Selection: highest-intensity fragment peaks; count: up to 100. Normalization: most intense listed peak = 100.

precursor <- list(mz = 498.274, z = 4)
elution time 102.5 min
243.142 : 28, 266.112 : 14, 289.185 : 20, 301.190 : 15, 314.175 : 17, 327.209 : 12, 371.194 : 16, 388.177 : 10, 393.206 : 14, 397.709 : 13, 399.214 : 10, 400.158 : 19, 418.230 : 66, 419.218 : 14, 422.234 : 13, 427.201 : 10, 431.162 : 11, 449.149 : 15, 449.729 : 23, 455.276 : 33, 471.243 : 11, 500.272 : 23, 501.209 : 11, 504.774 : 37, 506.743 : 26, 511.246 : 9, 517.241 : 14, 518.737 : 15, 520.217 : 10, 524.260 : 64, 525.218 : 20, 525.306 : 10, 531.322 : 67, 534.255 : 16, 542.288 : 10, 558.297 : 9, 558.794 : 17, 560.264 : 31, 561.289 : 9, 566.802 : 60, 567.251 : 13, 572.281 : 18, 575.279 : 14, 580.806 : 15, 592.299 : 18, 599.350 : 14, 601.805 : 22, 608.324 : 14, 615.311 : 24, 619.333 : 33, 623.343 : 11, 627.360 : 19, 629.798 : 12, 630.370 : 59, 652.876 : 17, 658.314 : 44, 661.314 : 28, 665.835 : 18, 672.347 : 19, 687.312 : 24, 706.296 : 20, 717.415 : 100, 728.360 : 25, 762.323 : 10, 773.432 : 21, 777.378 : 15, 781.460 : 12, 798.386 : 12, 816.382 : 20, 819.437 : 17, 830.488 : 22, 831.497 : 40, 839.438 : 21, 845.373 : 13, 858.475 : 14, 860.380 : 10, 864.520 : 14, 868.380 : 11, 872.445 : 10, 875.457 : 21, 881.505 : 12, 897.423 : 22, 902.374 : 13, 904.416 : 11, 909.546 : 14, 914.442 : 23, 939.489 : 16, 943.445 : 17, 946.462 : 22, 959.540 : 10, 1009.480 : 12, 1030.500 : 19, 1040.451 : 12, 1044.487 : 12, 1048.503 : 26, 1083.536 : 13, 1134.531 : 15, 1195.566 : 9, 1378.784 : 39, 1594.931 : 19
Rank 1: EKEFGDKVNLLSVLEAAK [high]
Modifications: none | Monoisotopic mass: 1989.0783 Da | Intensity explained: 26% | Backbone bonds with an ion: 9 of 17 | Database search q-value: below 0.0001 | From protein: Peroxiredoxin-like 2A (PRXL2A, Q9BRX8) | Measured neutral mass: 1989.067 Da | Order not shown by the fragments: E1-F4, G5-D6, K7-N9, A16-K18
Peaks accounted for: 717.415 = y7 | 531.322 = y5 | 418.230 = y4 | 524.260 = b9²⁺ | 630.370 = y6 | 830.488 = y8 | 706.296 = b6 | 816.382 = b7-H2O | 289.185 = y3 | 672.347 = b12-NH3²⁺ | 1030.500 = b9-NH3 | 572.281 = b10-NH3²⁺ | 534.255 = b4 | 580.806 = b10²⁺ | 858.475 = y16-NH3²⁺

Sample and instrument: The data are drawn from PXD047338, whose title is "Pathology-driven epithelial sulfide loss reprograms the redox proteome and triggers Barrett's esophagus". The biological source of the sample is Homo sapiens. Conditions of this sample: material: esophageal biopsy. Protease for the digest: trypsin. The instrument used was timsTOF Pro 2.